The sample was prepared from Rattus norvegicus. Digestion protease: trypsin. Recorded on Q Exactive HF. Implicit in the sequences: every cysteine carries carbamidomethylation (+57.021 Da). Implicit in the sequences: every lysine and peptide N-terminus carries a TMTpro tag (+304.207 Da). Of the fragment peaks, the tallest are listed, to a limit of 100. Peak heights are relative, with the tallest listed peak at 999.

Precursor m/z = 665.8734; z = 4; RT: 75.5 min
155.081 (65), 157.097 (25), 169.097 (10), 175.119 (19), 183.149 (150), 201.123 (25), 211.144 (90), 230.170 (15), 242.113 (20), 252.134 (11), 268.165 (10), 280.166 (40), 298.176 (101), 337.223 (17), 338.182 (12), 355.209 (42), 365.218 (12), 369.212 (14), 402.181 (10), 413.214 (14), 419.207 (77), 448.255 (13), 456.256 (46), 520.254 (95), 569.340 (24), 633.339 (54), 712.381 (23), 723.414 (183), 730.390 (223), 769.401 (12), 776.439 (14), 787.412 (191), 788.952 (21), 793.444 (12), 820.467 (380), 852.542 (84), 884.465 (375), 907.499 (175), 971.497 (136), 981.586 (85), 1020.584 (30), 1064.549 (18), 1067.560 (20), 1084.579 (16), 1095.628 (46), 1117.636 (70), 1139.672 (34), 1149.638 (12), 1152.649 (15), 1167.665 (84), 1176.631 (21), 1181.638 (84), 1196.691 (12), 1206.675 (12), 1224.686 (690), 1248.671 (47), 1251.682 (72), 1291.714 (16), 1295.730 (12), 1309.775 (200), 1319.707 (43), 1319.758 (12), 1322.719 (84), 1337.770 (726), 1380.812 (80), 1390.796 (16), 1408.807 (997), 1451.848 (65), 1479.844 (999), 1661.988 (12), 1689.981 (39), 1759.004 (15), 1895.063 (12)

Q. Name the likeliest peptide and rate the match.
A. KDEWGLAAPISPGPLTPM[+15.9949]R (prob. 99%)

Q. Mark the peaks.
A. 175.119 is y1 | 419.207 is y3 | 520.254 is y4 | 633.339 is y5 | 730.390 is y6 | 787.412 is y7 | 884.465 is y8 | 971.497 is y9 | 1084.579 is y10 | 1181.638 is y11 | 852.542 is b2 | 981.586 is b3 | 1167.665 is b4 | 1224.686 is b5 | 1337.770 is b6 | 1408.807 is b7 | 1479.844 is b8 | 788.952 is b9^2+ | 1689.981 is b10 | 355.209 is y3-64 | 402.181 is y3-17 | 456.256 is y4-64 | 569.340 is y5-64 | 712.381 is y6-18 | 723.414 is y7-64 | 769.401 is y7-18 | 820.467 is y8-64 | 907.499 is y9-64 | 1020.584 is y10-64 | 1067.560 is y10-17 | 1117.636 is y11-64 | 1206.675 is b5-18 | 1319.758 is b6-18 | 1390.796 is b7-18 | 1759.004 is b11-18 | 1139.672 is a4 | 1196.691 is a5 | 1309.775 is a6 | 1380.812 is a7 | 1451.848 is a8 | 1661.988 is a10 | 155.081 is internal PG | 169.097 is internal AP | 183.149 is internal PI-28 | 201.123 is internal IS | 211.144 is internal PI | 242.113 is internal SPG | 252.134 is internal PGP | 268.165 is internal GPL | 280.166 is internal PIS-18 | 298.176 is internal PIS | 365.218 is internal PGPL | 369.212 is internal APIS

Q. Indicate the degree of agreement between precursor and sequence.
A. Calc. m/z 665.8736, error -0.3 ppm.